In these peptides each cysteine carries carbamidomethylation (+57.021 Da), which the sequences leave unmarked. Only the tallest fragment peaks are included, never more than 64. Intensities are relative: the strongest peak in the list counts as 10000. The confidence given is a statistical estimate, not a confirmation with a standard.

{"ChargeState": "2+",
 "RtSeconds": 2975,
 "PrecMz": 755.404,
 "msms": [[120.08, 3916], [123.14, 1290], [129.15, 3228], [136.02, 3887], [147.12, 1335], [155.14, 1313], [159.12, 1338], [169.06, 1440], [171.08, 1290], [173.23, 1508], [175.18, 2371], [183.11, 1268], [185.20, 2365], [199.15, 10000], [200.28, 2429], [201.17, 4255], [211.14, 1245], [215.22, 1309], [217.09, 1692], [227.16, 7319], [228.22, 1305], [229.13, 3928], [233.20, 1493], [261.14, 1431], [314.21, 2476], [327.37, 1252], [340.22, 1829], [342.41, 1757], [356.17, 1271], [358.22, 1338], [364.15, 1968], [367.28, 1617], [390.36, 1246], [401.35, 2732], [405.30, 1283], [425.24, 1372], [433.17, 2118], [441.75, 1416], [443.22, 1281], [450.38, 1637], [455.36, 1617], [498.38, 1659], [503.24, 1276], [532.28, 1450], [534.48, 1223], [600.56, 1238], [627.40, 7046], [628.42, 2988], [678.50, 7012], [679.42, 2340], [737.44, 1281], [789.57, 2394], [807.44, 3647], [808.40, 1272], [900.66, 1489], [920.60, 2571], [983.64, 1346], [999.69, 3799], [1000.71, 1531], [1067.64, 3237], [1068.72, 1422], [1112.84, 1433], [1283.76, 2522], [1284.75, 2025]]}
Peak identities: 147.12 y1 +K, 450.38 y4 +GFV, 678.50 y6 +PM, 807.44 y7 +E, 920.60 y8 +L, 1067.64 y9 +F, 534.48 y9(2+), 1283.76 y11 +SE, 227.16 b2 +LI, 314.21 b3 +S, 443.22 b4 +E, 129.15 y1-H2O, 425.24 b4-H2O, 199.15 a2, 120.08 imm F, 679.42 y6 isotope, 808.40 y7 isotope, 1068.72 y9 isotope, 1284.75 y11 isotope
Call: LISEFLEPMGFVK - high, 99%
Matched intensity: 41%; Bond coverage: 8 of 12; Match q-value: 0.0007

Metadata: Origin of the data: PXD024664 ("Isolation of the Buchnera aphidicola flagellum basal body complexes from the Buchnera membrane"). The biological material was derived from Buchnera aphidicola str. APS (Acyrthosiphon pisum). The enzyme used for digestion was trypsin. Acquisition was done on Orbitrap Fusion. Expect fragment mass errors of up to 0.5 m/z.